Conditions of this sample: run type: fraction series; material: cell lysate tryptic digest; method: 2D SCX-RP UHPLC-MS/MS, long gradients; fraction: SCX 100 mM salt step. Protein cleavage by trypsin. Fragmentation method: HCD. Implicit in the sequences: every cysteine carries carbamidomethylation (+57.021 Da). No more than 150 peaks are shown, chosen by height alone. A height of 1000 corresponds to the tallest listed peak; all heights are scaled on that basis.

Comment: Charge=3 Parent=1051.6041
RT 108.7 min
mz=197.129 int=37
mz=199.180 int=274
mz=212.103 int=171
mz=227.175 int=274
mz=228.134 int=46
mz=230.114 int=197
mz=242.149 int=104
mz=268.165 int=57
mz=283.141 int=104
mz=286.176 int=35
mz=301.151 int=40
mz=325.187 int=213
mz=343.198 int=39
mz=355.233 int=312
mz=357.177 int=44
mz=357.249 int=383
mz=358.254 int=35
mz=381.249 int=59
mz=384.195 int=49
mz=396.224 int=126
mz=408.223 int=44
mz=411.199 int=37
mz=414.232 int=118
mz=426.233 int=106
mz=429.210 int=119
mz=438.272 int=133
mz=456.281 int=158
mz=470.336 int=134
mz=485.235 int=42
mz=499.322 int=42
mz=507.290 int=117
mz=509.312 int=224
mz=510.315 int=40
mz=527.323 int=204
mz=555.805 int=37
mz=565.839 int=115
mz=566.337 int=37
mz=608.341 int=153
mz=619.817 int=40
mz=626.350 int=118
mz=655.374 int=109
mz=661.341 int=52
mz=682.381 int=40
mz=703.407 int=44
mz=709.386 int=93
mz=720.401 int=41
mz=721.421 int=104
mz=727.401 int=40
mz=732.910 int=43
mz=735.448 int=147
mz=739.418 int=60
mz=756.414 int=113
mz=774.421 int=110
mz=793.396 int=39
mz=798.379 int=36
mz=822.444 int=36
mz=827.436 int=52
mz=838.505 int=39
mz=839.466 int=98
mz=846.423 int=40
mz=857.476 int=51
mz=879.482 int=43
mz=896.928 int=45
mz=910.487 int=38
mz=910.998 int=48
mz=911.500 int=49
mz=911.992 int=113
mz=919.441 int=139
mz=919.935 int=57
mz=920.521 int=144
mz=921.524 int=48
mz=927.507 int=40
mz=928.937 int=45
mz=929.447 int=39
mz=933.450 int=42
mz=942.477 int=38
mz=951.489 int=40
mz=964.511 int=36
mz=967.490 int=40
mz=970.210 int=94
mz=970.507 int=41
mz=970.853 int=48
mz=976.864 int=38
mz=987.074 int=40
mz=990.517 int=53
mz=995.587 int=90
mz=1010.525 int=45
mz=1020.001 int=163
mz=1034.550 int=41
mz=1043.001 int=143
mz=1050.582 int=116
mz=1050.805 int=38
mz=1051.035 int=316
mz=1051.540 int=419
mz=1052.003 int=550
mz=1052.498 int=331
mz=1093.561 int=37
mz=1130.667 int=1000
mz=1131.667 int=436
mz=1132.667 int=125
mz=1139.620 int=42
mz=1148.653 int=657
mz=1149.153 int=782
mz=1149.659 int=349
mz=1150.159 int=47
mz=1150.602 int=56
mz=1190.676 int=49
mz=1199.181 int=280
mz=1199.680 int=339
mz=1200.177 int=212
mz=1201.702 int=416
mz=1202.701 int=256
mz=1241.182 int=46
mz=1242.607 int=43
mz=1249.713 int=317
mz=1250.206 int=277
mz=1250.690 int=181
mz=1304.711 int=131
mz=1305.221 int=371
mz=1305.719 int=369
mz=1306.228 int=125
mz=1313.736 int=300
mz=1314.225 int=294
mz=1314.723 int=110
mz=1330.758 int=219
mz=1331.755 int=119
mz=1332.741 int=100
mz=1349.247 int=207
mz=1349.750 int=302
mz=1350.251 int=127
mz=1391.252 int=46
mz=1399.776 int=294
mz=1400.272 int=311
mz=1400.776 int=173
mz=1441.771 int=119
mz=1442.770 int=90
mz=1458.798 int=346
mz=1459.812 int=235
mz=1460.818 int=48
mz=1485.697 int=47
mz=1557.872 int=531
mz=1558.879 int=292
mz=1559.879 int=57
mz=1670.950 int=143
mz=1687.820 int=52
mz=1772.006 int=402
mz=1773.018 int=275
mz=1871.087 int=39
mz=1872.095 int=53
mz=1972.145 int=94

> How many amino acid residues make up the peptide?
The peptide has 29 residues.

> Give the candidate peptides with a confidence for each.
{"IIQTAQTTPVQTVTIVQQ(+0.98)APLGQHQLPIK": "95%"}

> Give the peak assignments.
1130.667 is y10+, 1149.153 is y21++ iso1, 1148.653 is y21++, 1557.872 is y14+, 1131.667 is y10+ iso1, 1201.702 is y11+, 1772.006 is y16+, 357.249 is y3+, 1305.221 is y24-NH3++, 1305.719 is y24-NH3++ iso1, 1149.659 is y21++ iso2, 1458.798 is y13+, 1199.680 is y22++ iso1, 1249.713 is y23++, 355.233 is b3+, 1400.272 is y26++ iso1, 1349.750 is y25++ iso1, 1313.736 is y24++, 1399.776 is y26++, 1558.879 is y14+ iso1, 1199.181 is y22++, 1250.206 is y23++ iso1, 1773.018 is y16+ iso1, 199.180 is a2+, 227.175 is b2+, 1202.701 is y11+ iso1, 1459.812 is y13+ iso1, 509.312 is b5-H2O+, 1330.758 is y12+, 325.187 is int(PVQ), 1200.177 is y22++ iso2, 1349.247 is y25++, 527.323 is b5+, 230.114 is int(QT), 1400.776 is y26++ iso2, 212.103 is int(QT-H2O), 456.281 is b4+, 735.448 is y6+, 920.521 is y8+, 1670.950 is y15+, 470.336 is y4+, 438.272 is b4-H2O+, 1304.711 is y24-H2O++, 1350.251 is y25++ iso2, 396.224 is int(PLGQ), 1306.228 is y24-NH3++ iso2, 1132.667 is y10+ iso2, 429.210 is int(QTAQ), 1441.771 is y13-NH3+, 1331.755 is y12+ iso1, 414.232 is int(IQTA), 626.350 is int(PVQTVT), 565.839 is y10++, 756.414 is b7+, 655.374 is b6+, 426.233 is int(TPVQ), 242.149 is int(IQ), 283.141 is int(QTA-H2O), 839.466 is b8-H2O+, 1972.145 is y18+, 1442.770 is y13-NH3+ iso1, 268.165 is int(PLG), 1559.879 is y14+ iso2, 1872.095 is y17+ iso1, 661.341 is int(PLGQHQ), 857.476 is b8+, 1190.676 is y22-NH3++, 1460.818 is y13+ iso2, 921.524 is y8+ iso1, 1150.159 is y21++ iso3, 1391.252 is y26-NH3++, 1241.182 is y23-NH3++, 228.134 is int(VQ), 357.177 is int(VQQ(+0.98)), 499.322 is a5+, 301.151 is int(QTA), 510.315 is b5-H2O+ iso1, 343.198 is int(IQT), 1871.087 is y17+, 566.337 is y10++ iso1, 197.129 is int(PV), 358.254 is y3+ iso1

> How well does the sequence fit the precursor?
The calculated value is m/z 1051.5941, and the resulting error is +9.5 ppm.

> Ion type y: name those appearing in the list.
y3, y4, y6, y8, y10, y11, y12, y13, y14, y15, y16, y17, y18, y21, y22, y23, y24, y25 and y26.